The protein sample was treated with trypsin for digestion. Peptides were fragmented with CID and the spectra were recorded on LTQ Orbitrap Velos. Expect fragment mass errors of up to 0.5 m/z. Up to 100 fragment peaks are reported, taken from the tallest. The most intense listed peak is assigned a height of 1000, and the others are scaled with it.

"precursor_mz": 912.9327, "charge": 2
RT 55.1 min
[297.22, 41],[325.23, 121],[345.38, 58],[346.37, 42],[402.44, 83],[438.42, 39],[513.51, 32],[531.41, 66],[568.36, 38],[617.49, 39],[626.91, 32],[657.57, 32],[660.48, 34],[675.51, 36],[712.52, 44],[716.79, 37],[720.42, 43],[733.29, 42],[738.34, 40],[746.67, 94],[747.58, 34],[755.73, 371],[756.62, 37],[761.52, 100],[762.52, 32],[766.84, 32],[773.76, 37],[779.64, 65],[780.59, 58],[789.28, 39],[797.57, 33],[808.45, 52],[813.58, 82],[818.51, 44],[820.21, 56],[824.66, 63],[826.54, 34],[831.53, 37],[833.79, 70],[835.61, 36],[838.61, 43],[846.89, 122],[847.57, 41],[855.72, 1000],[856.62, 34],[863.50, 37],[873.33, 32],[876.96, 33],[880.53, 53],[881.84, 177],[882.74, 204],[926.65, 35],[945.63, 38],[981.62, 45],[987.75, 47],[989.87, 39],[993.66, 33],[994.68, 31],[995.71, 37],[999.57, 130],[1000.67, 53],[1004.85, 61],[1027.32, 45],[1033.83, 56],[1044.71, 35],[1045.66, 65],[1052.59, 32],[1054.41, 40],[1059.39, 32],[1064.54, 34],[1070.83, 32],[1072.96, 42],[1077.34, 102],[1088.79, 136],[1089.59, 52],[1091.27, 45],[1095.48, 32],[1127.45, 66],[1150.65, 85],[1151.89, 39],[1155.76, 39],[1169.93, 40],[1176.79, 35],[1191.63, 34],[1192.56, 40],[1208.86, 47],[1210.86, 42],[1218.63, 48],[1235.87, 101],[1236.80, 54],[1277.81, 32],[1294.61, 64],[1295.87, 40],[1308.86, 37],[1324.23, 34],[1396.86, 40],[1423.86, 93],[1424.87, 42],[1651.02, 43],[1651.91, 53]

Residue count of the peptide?
Residues: 15.

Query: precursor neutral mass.
The neutral mass is 1823.851 Da, from (m/z − 1.00728) × 2.

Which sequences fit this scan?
{"DAEAWFTSRTEELNR": 0.99}

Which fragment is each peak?
402.44,y3
513.51,y4-H2O
531.41,y4
660.48,y5
720.42,b6
746.67,y12-H2O^2+
755.73,y12^2+
761.52,y6
762.52,y6 isotope
846.89,y14-H2O^2+
855.72,y14^2+
1064.54,b9
1088.79,y9-NH3
1089.59,y9-NH3 isotope
1235.87,y10-NH3
1236.80,y10-NH3 isotope
1294.61,b11
1423.86,b12
1424.87,b12 isotope
1651.02,b14
1651.91,b14 isotope

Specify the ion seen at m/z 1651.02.
At m/z 1651.02 the ion is b14, which denotes the first 14 residues (DAEAWFTSRTEELN), charge 1+.

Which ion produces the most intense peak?
The identity of the m/z 855.72 peak is y14^2+: the last 14 residues (AEAWFTSRTEELNR), charge 2+.

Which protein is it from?
Keratin, type I cytoskeletal 19 (KRT19, P08727), residues 266 to 280.

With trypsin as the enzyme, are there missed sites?
1: after R9.